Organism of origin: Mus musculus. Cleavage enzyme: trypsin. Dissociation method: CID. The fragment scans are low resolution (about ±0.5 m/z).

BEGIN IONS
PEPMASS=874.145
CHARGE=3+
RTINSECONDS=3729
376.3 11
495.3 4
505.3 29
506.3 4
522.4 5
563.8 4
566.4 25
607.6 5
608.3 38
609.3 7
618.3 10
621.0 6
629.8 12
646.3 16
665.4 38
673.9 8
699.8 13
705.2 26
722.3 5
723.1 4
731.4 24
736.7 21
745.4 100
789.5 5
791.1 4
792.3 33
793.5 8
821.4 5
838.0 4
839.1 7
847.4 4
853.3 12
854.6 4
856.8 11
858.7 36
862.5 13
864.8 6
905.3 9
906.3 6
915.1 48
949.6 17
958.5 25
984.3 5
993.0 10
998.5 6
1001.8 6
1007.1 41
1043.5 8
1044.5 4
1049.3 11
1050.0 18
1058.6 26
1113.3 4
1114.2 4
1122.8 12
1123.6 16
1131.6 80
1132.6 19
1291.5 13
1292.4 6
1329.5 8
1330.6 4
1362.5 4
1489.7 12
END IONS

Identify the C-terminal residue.
Lysine, symbol K.

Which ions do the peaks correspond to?
| m/z | ion |
|---|---|
| 376.3 | y1 +K(tmt) |
| 505.3 | y2 +E |
| 618.3 | y3 +L |
| 792.3 | y5 +SS |
| 905.3 | y6 +L |
| 1131.6 | y8 +PE |
| 566.4 | y8^2 |
| 1291.5 | y9 +C(cam) |
| 646.3 | y9^2 |
| 1362.5 | y10 +A |
| 789.5 | y12^2 +TN |
| 853.3 | y13^2 +Q |
| 1007.1 | y16^2 +PPL |
| 495.3 | b2 +(tmt)-HQ |
| 608.3 | b3 +L |
| 1043.5 | b7 |
| 522.4 | b7^2 |
| 629.8 | b9^2 +TN |
| 1329.5 | b10 +A |
| 665.4 | b10^2 |
| 1489.7 | b11 +C(cam) |
| 745.4 | b11^2 |
| 858.7 | b13^2 +PE |
| 915.1 | b14^2 +L |
| 1001.8 | b16^2 +SS |
| 1058.6 | b17^2 +L |
| 1123.6 | b18^2 +E |
| 621.0 | b9-18^2 |
| 993.0 | b16-18^2 |
| 705.2 | y4 or b4 |
| 736.7 | b11-17^2 or b11-18^2 |
| 949.6 | b15-18^2 or y15-18^2 |
| 958.5 | b15^2 or y15^2 |
| 1050.0 | b17-17^2 or b17-18^2 |
| 506.3 | y2 M+1 |
| 609.3 | b3 M+1 |
| 793.5 | y5 M+1 |
| 906.3 | y6 M+1 |
| 1044.5 | b7 M+1 |
| 1132.6 | y8 M+1 |
| 1292.4 | y9 M+1 |
| 1330.6 | b10 M+1 |

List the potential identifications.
{"(tmt)-HQLPPLQTNAC(cam)PELSSLEK(tmt)": "almost certain, 99%"}

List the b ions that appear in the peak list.
b2, b3, b7, b9, b10, b11, b13, b14, b16, b17 and b18.

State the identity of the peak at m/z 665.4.
m/z 665.4 = b10^2; the first 10 residues (HQLPPLQTNA), charge 2+.